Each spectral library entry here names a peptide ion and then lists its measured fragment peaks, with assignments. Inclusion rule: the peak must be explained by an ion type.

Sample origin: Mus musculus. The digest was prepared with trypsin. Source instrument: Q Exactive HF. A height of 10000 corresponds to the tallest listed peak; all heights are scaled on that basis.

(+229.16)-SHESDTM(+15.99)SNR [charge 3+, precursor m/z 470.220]
• {"mz": 102.056, "i": 7083} = imm(E)
• {"mz": 110.072, "i": 6257} = imm(H)
• {"mz": 175.119, "i": 2588} = y1
• {"mz": 227.635, "i": 1711} = b2++
• {"mz": 230.170, "i": 2848} = tag ion
• {"mz": 292.156, "i": 2733} = b3++
• {"mz": 317.202, "i": 2449} = b1
• {"mz": 393.184, "i": 1330} = b5++
• {"mz": 426.266, "i": 5158} = a2
• {"mz": 454.263, "i": 10000} = b2
• {"mz": 459.233, "i": 1929} = y4-CH4SO
• {"mz": 560.282, "i": 1606} = y5-CH4SO
Probability: 0.90

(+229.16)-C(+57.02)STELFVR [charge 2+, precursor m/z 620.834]
• {"mz": 102.055, "i": 610} = imm(E)
• {"mz": 112.087, "i": 623} = imm(R-NH3)
• {"mz": 120.081, "i": 6660} = imm(F)
• {"mz": 158.093, "i": 1571} = y1-NH3
• {"mz": 175.119, "i": 7227} = y1
• {"mz": 219.150, "i": 1157} = int. FV-CO
• {"mz": 230.171, "i": 2969} = tag ion
• {"mz": 247.144, "i": 543} = int. FV
• {"mz": 257.161, "i": 1304} = y2-NH3
• {"mz": 261.160, "i": 432} = int. LF
• {"mz": 274.188, "i": 621} = y2
• {"mz": 300.119, "i": 634} = int. STE-H2O
• {"mz": 318.130, "i": 500} = int. STE
• {"mz": 362.206, "i": 1434} = a1
• {"mz": 390.201, "i": 1685} = b1
• {"mz": 404.229, "i": 692} = y3-NH3
• {"mz": 421.257, "i": 485} = y3
• {"mz": 477.233, "i": 969} = b2
• {"mz": 534.341, "i": 2156} = y4
• {"mz": 550.287, "i": 538} = a3
• {"mz": 560.273, "i": 698} = b3-H2O
• {"mz": 578.281, "i": 1780} = b3
• {"mz": 679.330, "i": 1639} = a4
• {"mz": 689.315, "i": 718} = b4-H2O
• {"mz": 707.324, "i": 10000} = b4
• {"mz": 792.415, "i": 1193} = a5
• {"mz": 820.409, "i": 4763} = b5
• {"mz": 851.464, "i": 1109} = y7
• {"mz": 939.480, "i": 663} = a6
• {"mz": 967.477, "i": 1311} = b6
Probability: 0.99

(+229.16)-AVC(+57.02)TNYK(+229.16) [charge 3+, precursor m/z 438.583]
• {"mz": 133.043, "i": 2817} = imm(C(cam))
• {"mz": 136.076, "i": 3982} = imm(Y)
• {"mz": 230.170, "i": 9458} = tag ion
• {"mz": 273.213, "i": 3062} = a1
• {"mz": 301.208, "i": 10000} = b1
• {"mz": 372.281, "i": 2881} = a2
• {"mz": 376.276, "i": 8325} = y1
• {"mz": 400.276, "i": 7598} = b2
• {"mz": 532.313, "i": 1153} = a3
• {"mz": 539.340, "i": 3154} = y2
• {"mz": 560.308, "i": 1930} = b3
• {"mz": 636.356, "i": 2126} = y3-NH3
• {"mz": 643.345, "i": 654} = b4-H2O
• {"mz": 653.382, "i": 559} = y3
• {"mz": 737.406, "i": 496} = y4-NH3
Probability: 0.99